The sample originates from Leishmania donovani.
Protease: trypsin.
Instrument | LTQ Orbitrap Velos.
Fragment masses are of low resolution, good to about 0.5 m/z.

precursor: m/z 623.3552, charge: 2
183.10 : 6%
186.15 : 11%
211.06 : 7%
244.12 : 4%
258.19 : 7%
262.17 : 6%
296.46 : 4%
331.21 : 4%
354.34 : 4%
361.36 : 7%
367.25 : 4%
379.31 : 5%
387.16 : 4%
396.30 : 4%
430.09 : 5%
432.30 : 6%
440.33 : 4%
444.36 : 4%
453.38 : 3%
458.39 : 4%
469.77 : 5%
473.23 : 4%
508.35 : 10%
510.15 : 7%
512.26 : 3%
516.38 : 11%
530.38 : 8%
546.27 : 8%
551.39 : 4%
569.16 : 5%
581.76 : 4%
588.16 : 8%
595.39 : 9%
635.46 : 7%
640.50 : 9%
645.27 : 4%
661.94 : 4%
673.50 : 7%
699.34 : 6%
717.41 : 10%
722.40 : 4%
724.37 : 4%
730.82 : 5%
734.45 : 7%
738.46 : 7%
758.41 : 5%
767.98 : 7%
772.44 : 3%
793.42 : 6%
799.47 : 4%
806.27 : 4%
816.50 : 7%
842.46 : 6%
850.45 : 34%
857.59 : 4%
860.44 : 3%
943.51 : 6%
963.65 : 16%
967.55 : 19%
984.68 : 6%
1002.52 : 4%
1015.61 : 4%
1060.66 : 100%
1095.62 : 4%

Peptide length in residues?
It contains 11 residues.

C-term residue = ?
Lysine (K).

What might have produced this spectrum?
GKPLGWVFVDK
Match probability: 0.99
Next best: none

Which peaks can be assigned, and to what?
b2 186.15 | y2-18 244.12 | y2 262.17 | y3 361.36 | b4-17 379.31 | b4 396.30 | b5 453.38 | y4 508.35 | b7 738.46 | y6 793.42 | y7 850.45 | y8 963.65 | b9-17 967.55 | b9 984.68 | y9 1060.66

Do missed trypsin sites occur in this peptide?
None were missed.

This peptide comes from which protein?
Protein disulfide-isomerase (CGC20_18615, A0A3Q8IS34), residues 244 to 254 (other genes whose proteins hold it: 1).

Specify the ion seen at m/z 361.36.
The annotation at m/z 361.36 is y3, which stands for the last 3 residues (VDK), charge 1+.

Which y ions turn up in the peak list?
y2, y3, y4, y6, y7, y8 and y9.